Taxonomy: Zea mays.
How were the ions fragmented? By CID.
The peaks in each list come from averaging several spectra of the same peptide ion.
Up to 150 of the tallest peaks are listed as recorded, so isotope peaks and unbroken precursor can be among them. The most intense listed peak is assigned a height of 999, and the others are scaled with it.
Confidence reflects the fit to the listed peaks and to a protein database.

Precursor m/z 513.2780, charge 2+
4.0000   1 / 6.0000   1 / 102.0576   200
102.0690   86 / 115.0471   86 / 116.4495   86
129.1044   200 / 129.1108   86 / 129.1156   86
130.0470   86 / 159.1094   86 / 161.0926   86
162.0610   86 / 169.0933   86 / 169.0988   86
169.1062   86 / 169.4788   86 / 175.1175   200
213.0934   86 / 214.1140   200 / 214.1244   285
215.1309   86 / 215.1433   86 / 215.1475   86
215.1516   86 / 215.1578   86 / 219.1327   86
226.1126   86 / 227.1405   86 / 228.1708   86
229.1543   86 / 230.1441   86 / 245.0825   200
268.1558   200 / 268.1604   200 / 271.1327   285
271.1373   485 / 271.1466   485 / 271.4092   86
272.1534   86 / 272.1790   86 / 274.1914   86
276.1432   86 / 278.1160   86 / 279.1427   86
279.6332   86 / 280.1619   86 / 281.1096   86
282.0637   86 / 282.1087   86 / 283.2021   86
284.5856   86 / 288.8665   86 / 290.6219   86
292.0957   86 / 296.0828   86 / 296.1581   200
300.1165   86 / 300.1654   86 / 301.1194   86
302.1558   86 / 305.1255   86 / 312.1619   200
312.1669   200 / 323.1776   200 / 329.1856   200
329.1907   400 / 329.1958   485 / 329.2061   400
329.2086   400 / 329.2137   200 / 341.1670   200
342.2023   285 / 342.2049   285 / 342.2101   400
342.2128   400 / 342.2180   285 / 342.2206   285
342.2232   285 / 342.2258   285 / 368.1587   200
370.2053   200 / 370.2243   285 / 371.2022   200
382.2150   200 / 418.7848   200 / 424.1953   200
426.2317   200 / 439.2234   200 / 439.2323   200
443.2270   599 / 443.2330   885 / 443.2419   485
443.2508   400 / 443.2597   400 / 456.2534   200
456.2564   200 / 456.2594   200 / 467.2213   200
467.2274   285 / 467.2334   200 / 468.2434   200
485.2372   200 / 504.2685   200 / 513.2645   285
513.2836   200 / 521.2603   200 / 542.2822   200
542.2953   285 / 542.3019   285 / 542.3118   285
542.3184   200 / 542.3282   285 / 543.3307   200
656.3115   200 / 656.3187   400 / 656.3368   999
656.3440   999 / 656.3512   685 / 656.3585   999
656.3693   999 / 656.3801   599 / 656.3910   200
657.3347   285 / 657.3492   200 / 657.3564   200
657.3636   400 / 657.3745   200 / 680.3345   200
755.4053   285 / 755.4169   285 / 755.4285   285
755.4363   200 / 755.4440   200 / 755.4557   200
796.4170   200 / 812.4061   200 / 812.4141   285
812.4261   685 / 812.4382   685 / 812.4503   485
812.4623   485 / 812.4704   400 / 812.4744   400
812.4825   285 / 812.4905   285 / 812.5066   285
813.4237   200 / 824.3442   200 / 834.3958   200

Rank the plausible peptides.
GGVGVNVNPGR (prob. 0.99)

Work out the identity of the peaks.
656.3440 y6+; 443.2330 y4+; 812.4382 y8+; 271.1373 b4+; 329.1907 y3+; 342.2101 a5+; 214.1244 y2-H2O+; 467.2274 b6-NH3+; 542.3019 y5+; 755.4169 y7+; 175.1175 y1+; 214.1140 b3+; 312.1669 y3-NH3+; 370.2053 b5+; 456.2564 y9++; 504.2685 p-H2O++; 680.3345 b8-NH3+; 834.3958 b10-NH3+; 115.0471 b2+; 129.1108 Imm-R; 215.1309 y2-H2O+ M+1

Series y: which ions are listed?
y1, y3, y4, y5, y6, y7, y8 and y9.

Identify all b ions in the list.
b2, b3, b4 and b5.

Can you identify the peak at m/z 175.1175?
For m/z 175.1175, the assignment is y1+: the last residue (R), charge 1+.